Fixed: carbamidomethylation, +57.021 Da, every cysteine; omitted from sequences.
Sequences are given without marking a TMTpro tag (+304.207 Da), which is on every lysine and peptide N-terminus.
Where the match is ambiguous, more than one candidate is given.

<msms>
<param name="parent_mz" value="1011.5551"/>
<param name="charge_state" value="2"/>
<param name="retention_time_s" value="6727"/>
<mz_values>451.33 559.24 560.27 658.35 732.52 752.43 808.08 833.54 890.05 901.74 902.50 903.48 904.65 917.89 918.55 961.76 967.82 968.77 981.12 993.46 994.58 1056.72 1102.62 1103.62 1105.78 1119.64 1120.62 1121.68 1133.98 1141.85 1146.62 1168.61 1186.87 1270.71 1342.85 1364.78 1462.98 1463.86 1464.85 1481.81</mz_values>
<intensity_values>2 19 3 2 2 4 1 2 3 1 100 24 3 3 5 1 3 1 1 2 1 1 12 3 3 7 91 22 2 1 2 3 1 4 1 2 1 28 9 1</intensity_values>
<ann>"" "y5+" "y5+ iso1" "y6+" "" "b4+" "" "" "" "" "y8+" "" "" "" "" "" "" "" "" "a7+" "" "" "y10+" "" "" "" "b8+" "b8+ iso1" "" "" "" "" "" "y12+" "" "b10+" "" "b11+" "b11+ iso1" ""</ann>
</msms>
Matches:
#1 IGYNPATVPFVPISGW (prob. 0.90)
Modifications: only the fixed ones | Molecular formula: C92[13C]7H145N19[15N]2O24 | Precursor error: +0.5 ppm | Share of listed intensity explained: 78% | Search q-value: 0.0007 | Source protein: Elongation factor 1-alpha 2 (EEF1A2, Q05639) | Position in protein: 181-196 | Measured neutral mass: 2021.096 Da | Residues whose order the peaks leave open: I1-N4, P5-A6, T7-V8, P9-F10, P12-W16

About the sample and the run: Source species: Homo sapiens. Experimental condition: material: retina (macular punch inferior to fovea); mixed in multiplex: post-mortem interval 12 h and 18 h, 7 donors; fraction: high pH fraction 32% acetonitrile. For digestion, trypsin was used. Note that the data were acquired on Orbitrap Eclipse with CID fragmentation. Expect fragment mass errors of up to 0.5 m/z.